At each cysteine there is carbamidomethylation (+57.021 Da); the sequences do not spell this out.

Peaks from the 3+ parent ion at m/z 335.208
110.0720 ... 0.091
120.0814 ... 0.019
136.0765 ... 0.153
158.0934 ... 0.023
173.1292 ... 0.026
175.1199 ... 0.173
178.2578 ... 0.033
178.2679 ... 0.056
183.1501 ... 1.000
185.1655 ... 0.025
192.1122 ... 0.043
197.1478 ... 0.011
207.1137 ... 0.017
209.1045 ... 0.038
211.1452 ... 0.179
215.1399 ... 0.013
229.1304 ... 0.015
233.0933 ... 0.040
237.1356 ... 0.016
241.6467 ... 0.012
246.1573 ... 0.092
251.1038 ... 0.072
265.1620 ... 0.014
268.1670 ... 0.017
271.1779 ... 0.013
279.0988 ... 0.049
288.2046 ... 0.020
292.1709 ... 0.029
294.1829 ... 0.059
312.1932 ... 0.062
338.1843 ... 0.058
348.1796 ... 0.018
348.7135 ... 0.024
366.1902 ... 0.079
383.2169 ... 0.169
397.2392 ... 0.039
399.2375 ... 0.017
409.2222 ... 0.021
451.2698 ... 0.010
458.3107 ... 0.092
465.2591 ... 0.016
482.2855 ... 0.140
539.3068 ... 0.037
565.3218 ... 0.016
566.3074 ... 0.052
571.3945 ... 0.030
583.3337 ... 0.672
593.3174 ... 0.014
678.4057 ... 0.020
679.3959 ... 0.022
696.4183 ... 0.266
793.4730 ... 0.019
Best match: PLPITVHAR
ID confidence: confident, 99%
Also possible: none found
Modifications: none
Formula: C46H78N14O11
Species: Rhizobium etli
Precursor neutral mass: 1002.602 Da
Cleavage: one end was not made by the enzyme
Order taken from the database: P1-L2
Peak labels: 110.0720 is immonium H | 158.0934 is y1-NH3 | 175.1199 is y1 | 183.1501 is a2 | 192.1122 is y3 2+ | 209.1045 is int. HA | 211.1452 is b2 | 215.1399 is int. IT | 229.1304 is y2-NH3 | 237.1356 is int. VH | 241.6467 is y4 2+ | 246.1573 is y2 | 265.1620 is y7 3+ | 292.1709 is y5 2+ | 294.1829 is int. PIT-H2O | 312.1932 is int. PIT | 338.1843 is int. TVH | 348.7135 is y6 2+ | 366.1902 is y3-NH3 | 383.2169 is y3 | 397.2392 is y7 2+ | 409.2222 is int. TVHA | 451.2698 is int. ITVH | 465.2591 is y4-NH3 | 482.2855 is y4 | 565.3218 is y5-H2O | 566.3074 is y5-NH3 | 583.3337 is y5 | 678.4057 is y6-H2O | 679.3959 is y6-NH3 | 696.4183 is y6 | 793.4730 is y7

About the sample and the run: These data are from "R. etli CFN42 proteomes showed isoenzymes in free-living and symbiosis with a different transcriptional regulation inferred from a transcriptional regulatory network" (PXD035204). Derived from Rhizobium etli CFN 42. Proteins were cut into peptides with trypsin. Mass spectrometer LTQ, fragmentation HCD.